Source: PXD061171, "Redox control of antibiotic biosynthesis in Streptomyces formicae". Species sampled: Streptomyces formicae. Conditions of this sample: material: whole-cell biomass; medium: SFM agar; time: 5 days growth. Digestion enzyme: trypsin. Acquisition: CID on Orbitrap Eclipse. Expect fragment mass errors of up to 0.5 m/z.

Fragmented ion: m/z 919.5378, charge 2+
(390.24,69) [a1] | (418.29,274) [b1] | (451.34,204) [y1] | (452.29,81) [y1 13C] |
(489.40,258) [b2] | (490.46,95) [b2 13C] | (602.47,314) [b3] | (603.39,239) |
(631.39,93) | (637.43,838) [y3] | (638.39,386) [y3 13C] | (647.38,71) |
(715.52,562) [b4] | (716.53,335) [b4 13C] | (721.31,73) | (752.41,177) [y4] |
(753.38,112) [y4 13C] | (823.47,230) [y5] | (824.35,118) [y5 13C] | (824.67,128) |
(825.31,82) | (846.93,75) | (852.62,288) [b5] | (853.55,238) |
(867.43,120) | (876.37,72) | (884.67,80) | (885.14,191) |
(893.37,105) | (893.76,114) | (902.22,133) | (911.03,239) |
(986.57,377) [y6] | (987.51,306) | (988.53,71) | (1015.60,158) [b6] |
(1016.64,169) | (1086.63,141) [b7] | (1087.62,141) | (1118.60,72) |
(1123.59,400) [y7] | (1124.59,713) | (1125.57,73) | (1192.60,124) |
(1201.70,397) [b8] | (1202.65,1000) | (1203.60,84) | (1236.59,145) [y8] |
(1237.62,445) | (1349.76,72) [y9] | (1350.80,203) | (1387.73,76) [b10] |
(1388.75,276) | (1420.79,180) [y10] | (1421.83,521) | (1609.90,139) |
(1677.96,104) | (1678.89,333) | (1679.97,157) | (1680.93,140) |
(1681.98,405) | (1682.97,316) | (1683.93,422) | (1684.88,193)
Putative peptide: (tmtpro)-IALLHYADGEK(tmtpro) (0.99)
Elemental formula: C72[13C]14H138N16[15N]4O23
Error: +0.9 ppm
Explained intensity: 43%
Bonds covered: 9 of 10
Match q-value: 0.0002
Protein match: Large ribosomal subunit protein uL2 (rplB, A0A291QE81)
Measured neutral mass: 1837.061 Da